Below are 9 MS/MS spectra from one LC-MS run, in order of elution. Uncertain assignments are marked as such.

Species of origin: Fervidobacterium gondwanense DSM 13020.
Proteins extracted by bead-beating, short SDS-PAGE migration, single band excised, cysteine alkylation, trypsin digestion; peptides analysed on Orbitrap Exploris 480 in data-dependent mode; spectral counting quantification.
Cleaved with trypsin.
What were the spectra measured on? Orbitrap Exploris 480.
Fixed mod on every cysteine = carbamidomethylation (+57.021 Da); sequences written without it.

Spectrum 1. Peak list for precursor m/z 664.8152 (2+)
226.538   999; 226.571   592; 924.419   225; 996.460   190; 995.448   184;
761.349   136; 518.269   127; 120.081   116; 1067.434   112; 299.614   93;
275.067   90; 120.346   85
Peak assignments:
* 120.081 = imm F
* 518.269 = y5
* 761.349 = y7
* 924.419 = y8
* 995.448 = y9
Possible sequences: {"FSVAYNQ[+0.9840]GNTAR": 0.55, "FSVAYN[+0.9840]QGNTAR": 0.30}
Same sequence; the site is what is uncertain.

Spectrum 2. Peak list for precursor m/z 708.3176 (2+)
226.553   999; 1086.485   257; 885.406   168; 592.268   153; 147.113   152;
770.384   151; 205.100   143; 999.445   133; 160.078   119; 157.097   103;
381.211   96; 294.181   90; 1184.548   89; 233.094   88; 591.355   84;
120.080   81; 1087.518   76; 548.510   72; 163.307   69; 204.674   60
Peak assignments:
* 120.080 = imm F
* 147.113 = y1
* 205.100 = a2
* 233.094 = b2
* 294.181 = y2
* 381.211 = y3
* 592.268 = y11(2+)
* 770.384 = y7
* 885.406 = y8
* 999.445 = y9
* 1086.485 = y10
Possible sequences: {"MTPSNN[+0.9840]GFNASFK": 0.98}
Modified residues: deamidation on N6
Precursor mass error: +1.4 ppm
Explained intensity: 48%
Residues the ladder does not order: M1-T2, G7-A10

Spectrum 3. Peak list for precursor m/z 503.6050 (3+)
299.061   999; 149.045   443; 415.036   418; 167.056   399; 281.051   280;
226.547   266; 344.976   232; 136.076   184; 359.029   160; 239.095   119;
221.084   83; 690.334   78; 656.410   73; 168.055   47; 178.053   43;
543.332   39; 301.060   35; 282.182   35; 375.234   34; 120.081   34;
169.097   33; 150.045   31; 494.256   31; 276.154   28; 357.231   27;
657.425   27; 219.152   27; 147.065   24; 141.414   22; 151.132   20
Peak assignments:
* 120.081 = imm F
* 136.076 = imm Y
* 276.154 = y2
* 357.231 = b3-18
* 375.234 = b3
* 543.332 = b5
* 656.410 = b6
* 690.334 = y6
Possible sequences: {"KFVPALYGEEVEK": 0.70}

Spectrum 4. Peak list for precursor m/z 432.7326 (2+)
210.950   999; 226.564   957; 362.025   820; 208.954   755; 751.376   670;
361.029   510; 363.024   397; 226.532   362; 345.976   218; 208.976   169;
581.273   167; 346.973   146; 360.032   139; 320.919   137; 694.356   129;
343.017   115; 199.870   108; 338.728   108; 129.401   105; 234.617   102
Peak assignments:
* 581.273 = y4
* 694.356 = y5
* 751.376 = y6
Possible sequences: {"IGIEW[+3.9949]SR": 0.35}

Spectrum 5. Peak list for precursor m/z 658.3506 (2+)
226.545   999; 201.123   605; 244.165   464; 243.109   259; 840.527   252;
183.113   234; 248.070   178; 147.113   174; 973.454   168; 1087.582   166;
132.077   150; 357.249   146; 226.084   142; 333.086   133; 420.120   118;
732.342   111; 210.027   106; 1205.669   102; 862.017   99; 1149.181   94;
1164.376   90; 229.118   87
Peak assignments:
* 147.113 = y1
* 201.123 = a2
* 229.118 = b2
* 244.165 = y2
* 333.086 = int. CGD
* 357.249 = y3
* 420.120 = int. SCGD
* 1087.582 = y10
Possible sequences: {"EVSCGDIVVLPK": 0.90}
Modified residues: only the fixed ones
Precursor mass error: +1.0 ppm
Explained intensity: 39%
Termini: one end was not made by the enzyme
Residues the ladder does not order: E1-V2, S3-V9

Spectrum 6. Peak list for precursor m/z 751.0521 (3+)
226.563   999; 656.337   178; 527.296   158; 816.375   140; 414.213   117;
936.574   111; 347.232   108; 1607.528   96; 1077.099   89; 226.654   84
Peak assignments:
* 347.232 = y3
* 414.213 = b3
* 527.296 = b4
* 656.337 = b5
* 816.375 = b6
* 936.574 = y8
Possible sequences: {"RQEIECQNQEYSLLLSIK": 0.90}
Modified residues: only the fixed ones
Precursor mass error: +1.3 ppm
Explained intensity: 39%
Termini: one end was not made by the enzyme
Residues the ladder does not order: R1-E3, Q7-E10, Y11-L15, S16-K18

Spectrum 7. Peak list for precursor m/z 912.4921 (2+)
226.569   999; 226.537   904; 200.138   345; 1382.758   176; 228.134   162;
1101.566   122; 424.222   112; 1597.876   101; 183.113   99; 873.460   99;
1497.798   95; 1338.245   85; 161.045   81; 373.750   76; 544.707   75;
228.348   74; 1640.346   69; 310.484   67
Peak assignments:
* 200.138 = a2
* 228.134 = b2
* 424.222 = b4-18
* 873.460 = y8
* 1101.566 = y10
* 1382.758 = y13
* 1497.798 = y14
Possible sequences: {"QVVDPAIEVQ[+0.9840]GDNVVIK": 0.50, "QVVDPAIEVQGDN[+0.9840]VVIK": 0.35}
Same sequence; the site is what is uncertain.

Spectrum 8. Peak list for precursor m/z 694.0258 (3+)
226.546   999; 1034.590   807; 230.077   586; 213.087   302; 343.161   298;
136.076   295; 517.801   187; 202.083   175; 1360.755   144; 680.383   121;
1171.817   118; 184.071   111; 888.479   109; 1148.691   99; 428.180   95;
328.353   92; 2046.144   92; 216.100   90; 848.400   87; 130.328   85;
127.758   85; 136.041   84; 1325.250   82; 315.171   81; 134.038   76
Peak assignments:
* 136.076 = imm Y
* 202.083 = a2
* 213.087 = int. PD
* 216.100 = int. TN
* 230.077 = b2
* 315.171 = a3
* 343.161 = b3
* 428.180 = int. TNPD
* 517.801 = y9(2+)
* 680.383 = y12(2+)
* 1034.590 = y9
Possible sequences: {"NDIYTNPDIPSSFKDILK": 0.60}

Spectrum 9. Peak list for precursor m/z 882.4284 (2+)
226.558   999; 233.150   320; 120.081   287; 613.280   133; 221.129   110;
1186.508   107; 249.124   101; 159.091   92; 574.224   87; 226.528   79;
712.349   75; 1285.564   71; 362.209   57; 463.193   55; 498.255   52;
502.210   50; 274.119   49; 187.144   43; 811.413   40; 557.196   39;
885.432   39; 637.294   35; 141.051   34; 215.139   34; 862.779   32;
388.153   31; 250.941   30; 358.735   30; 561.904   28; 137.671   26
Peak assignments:
* 120.081 = imm F
* 159.091 = imm W
* 215.139 = y2-18
* 233.150 = y2
* 274.119 = b2
* 362.209 = y3-18
* 498.255 = int. PLTAD
* 557.196 = b5-17
* 574.224 = b5
* 613.280 = int. PLTADD
* 1186.508 = b11
* 1285.564 = b12
Possible sequences: {"WSDGQPLTADDVVFTL": 0.90}
Modified residues: none
Precursor mass error: +0.5 ppm
Explained intensity: 42%
Termini: one end was not made by the enzyme
Residues the ladder does not order: W1-S2, D3-Q5, P6-D11, V13-F14, T15-L16